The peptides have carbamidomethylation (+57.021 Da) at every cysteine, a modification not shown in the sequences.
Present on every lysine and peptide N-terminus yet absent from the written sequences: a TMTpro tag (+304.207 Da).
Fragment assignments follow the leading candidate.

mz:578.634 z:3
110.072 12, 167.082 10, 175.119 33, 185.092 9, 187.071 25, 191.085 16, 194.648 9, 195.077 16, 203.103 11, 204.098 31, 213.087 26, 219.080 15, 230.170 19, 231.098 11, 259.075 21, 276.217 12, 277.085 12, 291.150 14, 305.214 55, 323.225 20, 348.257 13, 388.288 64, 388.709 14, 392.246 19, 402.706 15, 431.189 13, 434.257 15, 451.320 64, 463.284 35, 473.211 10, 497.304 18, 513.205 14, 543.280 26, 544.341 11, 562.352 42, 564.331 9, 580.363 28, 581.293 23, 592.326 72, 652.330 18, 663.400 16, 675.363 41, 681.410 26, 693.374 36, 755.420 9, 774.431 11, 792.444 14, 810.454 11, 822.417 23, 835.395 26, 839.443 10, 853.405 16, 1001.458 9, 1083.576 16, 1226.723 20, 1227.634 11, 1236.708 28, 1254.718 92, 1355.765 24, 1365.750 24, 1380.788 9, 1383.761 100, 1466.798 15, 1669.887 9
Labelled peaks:
m/z 204.098: y2+
m/z 392.246: b1+
m/z 463.284: b2+
m/z 592.326: b3+
m/z 693.374: b4+
m/z 822.417: b5+
m/z 1254.718: b6+
m/z 1383.761: b7+
m/z 187.071: y2-NH3+
m/z 675.363: b4-H2O+
m/z 1236.708: b6-H2O+
m/z 1365.750: b7-H2O+
m/z 1466.798: b8-CH4SO+
m/z 564.331: a3+
m/z 1226.723: a6+
m/z 1355.765: a7+
m/z 663.400: internal TEK
m/z 792.444: internal ETEK
m/z 305.214: whole tag
First choice: SAETEKEM(ox)AN, very high
Elemental formula: C59[13C]14H122N14[15N]4O27S | Monoisotopic mass: 1732.8799 Da | Share of listed intensity explained: 45% | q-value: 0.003 | From protein: Myosin heavy chain, cardiac muscle isoform isoform X3 (LOC103050634, A0A9F2QWV4) | Organism: Python bivittatus | Measured neutral mass: 1732.880 Da | Cleavage: one end was not made by the enzyme | Order taken from the database: A9-N10

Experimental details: Sample: Python bivittatus. Recorded for this sample: material: heart ventricle tissue; mixed: pooled feeding timepoints (TMT multiplex). Cleaved with trypsin. MS used: Q Exactive HF-X. Multiply charged fragments may be listed at their singly charged m/z, since the data were charge-deconvoluted.